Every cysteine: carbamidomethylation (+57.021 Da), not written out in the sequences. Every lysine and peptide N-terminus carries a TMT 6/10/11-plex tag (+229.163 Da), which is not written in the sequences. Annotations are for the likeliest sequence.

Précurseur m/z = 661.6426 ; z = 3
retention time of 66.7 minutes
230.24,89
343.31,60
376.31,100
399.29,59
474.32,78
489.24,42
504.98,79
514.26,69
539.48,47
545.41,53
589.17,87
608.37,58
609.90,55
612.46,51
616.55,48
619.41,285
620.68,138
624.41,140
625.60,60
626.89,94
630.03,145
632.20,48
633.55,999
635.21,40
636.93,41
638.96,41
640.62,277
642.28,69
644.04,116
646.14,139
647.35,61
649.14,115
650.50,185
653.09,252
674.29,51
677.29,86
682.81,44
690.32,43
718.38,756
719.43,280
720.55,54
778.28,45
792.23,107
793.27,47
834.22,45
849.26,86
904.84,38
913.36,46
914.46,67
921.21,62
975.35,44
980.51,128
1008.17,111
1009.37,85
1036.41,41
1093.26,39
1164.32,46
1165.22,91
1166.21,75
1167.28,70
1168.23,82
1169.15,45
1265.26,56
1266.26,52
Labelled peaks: y3 +SHR 399.29 | y4 +D 514.26 | y5 +Y 677.29 | y6 +D 792.23 | y7 +E 921.21 | y8 +S 1008.17 | y9 +C 1168.23 | y10 2+ +P 633.55 | y11 2+ +V 682.81 | b3 +FIE 619.41 | b4 +V 718.38 | b6 +PC 975.35 | b13 2+ 904.84 | y10-H2O 2+ 624.41 | b4 13C 719.43 | y6 13C 793.27 | y9 13C 1169.15
Best candidate: FIEVPCSEDYDSHR, 99%
Mass error: +0.9 ppm
Explained intensity: 46%
Bond coverage: 10 of 13
From protein: 2-oxoglutarate and iron-dependent oxygenase domain-containing protein 3 (OGFOD3, Q6PK18)
Location: 85-98
Measured neutral mass: 1981.906 Da

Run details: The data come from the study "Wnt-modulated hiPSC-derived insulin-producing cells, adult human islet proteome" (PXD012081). Biological source: Homo sapiens. Sample details: run type: fraction series; material: hiPSC-derived pancreatic endocrine cells and adult pancreatic islets (mixed in TMT pool); extract: basic pH reversed-phase peptide fraction. The protease used was trypsin. Fragmentation by CID; spectra measured on Orbitrap Fusion. The fragment scans are low resolution (about ±0.5 m/z).